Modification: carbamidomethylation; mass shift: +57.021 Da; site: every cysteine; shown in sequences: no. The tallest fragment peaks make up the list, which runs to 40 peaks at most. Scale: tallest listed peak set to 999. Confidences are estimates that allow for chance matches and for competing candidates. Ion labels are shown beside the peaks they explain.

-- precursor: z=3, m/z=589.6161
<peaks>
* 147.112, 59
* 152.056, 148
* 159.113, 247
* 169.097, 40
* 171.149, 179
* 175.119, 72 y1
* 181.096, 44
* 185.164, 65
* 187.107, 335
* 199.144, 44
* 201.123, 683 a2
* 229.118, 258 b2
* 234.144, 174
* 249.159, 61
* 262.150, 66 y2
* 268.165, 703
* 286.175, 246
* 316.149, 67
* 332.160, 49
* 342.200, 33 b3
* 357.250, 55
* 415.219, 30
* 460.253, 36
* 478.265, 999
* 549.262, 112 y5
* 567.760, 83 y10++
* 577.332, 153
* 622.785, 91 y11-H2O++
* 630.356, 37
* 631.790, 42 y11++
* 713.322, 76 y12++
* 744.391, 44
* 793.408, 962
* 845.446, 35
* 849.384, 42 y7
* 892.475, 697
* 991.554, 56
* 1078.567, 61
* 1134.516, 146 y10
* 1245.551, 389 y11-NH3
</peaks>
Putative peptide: DILYQGLDYHGTESR, 0.99
Explained intensity: 27%
Bonds covered: 8 of 14
From protein: Retrotransposon gag protein (CELE_Y37E11AL.3, H2KZH7)
Protein positions: 143-157
Taxon: Caenorhabditis elegans
Order not fixed by the main ion series: D1-I2, G6-D8, Y9-H10, G11-E13

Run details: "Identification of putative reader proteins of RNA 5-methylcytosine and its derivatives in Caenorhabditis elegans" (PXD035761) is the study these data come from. The biological source of the sample is Caenorhabditis elegans. Recorded for this sample: material: whole worm lysate, RNA bait pulldown; time: gravid adult; medium: NGM plates with E. coli HB101. Peptides were generated by digestion with trypsin. Measured on Q Exactive. The software merged each recognised isotope cluster into one peak at charge 1.